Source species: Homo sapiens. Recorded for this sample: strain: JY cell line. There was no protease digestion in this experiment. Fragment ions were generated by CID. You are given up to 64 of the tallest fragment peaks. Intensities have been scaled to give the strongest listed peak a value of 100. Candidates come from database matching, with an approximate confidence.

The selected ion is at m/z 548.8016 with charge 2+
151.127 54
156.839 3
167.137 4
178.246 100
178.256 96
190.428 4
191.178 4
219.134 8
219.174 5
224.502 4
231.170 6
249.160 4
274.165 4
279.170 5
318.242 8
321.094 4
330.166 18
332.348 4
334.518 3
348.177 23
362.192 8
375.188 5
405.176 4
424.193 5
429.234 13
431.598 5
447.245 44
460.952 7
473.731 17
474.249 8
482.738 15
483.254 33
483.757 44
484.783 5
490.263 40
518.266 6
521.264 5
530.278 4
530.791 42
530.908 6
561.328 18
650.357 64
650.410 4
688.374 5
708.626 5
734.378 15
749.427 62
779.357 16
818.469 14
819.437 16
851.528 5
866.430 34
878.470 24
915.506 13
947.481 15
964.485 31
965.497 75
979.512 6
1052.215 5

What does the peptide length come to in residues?
Its length is 9 residues.

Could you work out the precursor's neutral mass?
That works out to 1095.589 Da: (m/z − 1.00728) × 2.

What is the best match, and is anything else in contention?
IM(ox)YLIVETV
ID confidence: 99%

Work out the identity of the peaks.
m/z 219.134: y2
m/z 348.177: y3
m/z 447.245: y4
m/z 424.193: b3
m/z 650.357: b5
m/z 749.427: b6
m/z 878.470: b7
m/z 979.512: b8
m/z 330.166: y3-H2O
m/z 429.234: y4-H2O
m/z 818.469: y7-H2O
m/z 965.497: y8-H2O

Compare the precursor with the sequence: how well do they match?
Using the theoretical m/z of 548.8016, one obtains an error of +0.1 ppm.

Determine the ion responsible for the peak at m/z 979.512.
The peak at m/z 979.512 belongs to b8, i.e. the first 8 residues (IMYLIVET), charge 1+.

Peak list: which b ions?
b3, b5, b6, b7 and b8.

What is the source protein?
Striatin-interacting protein 1 (STRIP1, Q5VSL9), residues 222 to 230.